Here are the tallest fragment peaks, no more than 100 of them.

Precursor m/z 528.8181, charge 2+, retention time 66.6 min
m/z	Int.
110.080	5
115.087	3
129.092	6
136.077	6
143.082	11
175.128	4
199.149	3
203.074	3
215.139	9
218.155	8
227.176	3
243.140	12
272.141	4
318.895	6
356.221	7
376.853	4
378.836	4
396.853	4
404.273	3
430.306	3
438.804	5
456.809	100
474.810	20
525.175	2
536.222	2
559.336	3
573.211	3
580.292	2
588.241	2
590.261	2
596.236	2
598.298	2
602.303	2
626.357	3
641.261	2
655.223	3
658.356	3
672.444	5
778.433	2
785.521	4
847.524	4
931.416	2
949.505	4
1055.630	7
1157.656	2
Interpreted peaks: 430.306 (y4); 559.336 (y5); 785.521 (y7); 143.082 (b2); 115.087 (a2)
Match: AAEILEIVAK (confidence 90%)
Chemical formula: C48H85N11O15; Calculated monoisotopic mass: 1055.6227 Da; Precursor error: -1.0 ppm; Intensity explained: 8%; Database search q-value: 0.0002; Protein: Putative glutamate--cysteine ligase 2 (Cgl2736, Q8NM44); Protein positions: 33-42; Protein's organism: Corynebacterium glutamicum; Neutral mass: 1055.622 Da

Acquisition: The analysed material came from Corynebacterium glutamicum ATCC 13032. Sample conditions: strain: ATCC 13032; genotype: wild type; material: cells; medium: glucose minimal medium; time: late exponential phase; treatment: regular iron; dose: 36 µM iron. Enzyme: trypsin. The mass spectrometer used for acquisition was TripleTOF 6600.